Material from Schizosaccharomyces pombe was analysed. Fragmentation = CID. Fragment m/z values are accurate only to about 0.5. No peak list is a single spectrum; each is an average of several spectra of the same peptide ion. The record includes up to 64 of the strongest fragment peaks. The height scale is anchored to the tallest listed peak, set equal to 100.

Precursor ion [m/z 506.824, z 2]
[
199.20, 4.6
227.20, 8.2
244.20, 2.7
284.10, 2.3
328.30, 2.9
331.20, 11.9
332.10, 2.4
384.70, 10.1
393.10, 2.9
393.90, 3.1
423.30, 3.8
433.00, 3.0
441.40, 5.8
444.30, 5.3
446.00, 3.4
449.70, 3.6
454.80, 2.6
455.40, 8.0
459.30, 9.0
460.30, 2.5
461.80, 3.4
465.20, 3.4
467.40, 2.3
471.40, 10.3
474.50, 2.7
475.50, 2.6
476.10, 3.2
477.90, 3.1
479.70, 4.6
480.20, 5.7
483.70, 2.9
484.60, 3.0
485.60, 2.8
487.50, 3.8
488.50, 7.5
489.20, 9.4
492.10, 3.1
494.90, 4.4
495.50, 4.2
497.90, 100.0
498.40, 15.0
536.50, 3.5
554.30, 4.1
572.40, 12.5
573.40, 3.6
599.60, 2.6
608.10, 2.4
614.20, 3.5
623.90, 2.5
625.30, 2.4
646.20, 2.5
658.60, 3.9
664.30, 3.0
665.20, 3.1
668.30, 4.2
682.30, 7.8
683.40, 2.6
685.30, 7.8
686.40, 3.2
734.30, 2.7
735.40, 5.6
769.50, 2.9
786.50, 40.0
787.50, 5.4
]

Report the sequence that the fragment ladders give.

The neutral mass is 1011.633 Da for the 2+ precursor at m/z 506.824.

The y ions, taken from the C-terminus, build up from water plus a proton (19.018):
y2 244.20: +225.18 = tentatively K/Q + P, order unknown
y3 331.20: +87.00 = S
y4 459.30: +128.10 = K/Q
y5 572.40: +113.10 = L/I
y7 786.50: +214.10 = tentatively D + V, or L/I + T, order unknown
The last y ion falls 226.14 short of MH+, which corresponds to tentatively E + P, or L/I + L/I, order unknown

b-ion series, N-terminus onward, starting at 1.007 (a proton):
b2 227.20: +226.19 = tentatively E + P, or L/I + L/I, order unknown
b3 328.30: +101.10 = T

Between the cleavages of b 328.30 and y 572.40, by the precursor mass: 112.95 = L/I

These singly charged ions give only part of the sequence: [226.19 Da]TLL(K/Q)S[225.18 Da]. Leu and Ile weigh the same, so both are written L.

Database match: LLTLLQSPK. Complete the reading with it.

226.19: LL, 226.168 by calculation
225.18: PK, 225.148 by calculation
The peptide's calculated mass is 1011.633 Da.

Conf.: 0.99
Fragment matches:
ion	m/z
a2	199.20
b2	227.20
y2	244.20
b3	328.30
y3	331.20
y7-18(2+)	384.70
b4-18	423.30
y4	459.30
y4 13C	460.30
precursor-18(2+)	497.90
b5-18	536.50
y5	572.40
y5 13C	573.40
y7	786.50
y7 13C	787.50